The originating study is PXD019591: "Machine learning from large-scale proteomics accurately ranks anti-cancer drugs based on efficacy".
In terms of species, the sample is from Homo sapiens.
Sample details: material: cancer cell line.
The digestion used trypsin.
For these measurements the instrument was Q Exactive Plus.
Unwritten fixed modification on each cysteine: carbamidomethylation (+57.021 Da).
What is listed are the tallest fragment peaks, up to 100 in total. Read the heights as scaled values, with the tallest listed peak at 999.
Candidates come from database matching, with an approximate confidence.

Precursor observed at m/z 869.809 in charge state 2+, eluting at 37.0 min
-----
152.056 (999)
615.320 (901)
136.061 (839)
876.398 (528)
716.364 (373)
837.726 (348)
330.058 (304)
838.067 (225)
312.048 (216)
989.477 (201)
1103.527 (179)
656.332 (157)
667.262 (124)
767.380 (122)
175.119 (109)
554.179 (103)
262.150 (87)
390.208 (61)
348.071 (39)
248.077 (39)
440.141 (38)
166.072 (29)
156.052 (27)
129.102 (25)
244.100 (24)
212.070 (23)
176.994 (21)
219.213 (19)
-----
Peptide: S[+79.9663]DGS[+79.9663]ENLCTPQQSR (confidence 99%)
Molecular formula: C60H101N21O33P2S; Explained intensity: 40%; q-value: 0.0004; From protein: Pericentriolar material 1 protein (PCM1, Q15154); Protein positions: 869-882; Protein's organism: Homo sapiens; Measured neutral mass: 1737.603 Da
Fragment ions: y1 175.119; y2 262.150; y3 390.208; y5 615.320; y6 716.364; y7 876.398; y8 989.477; y9 1103.527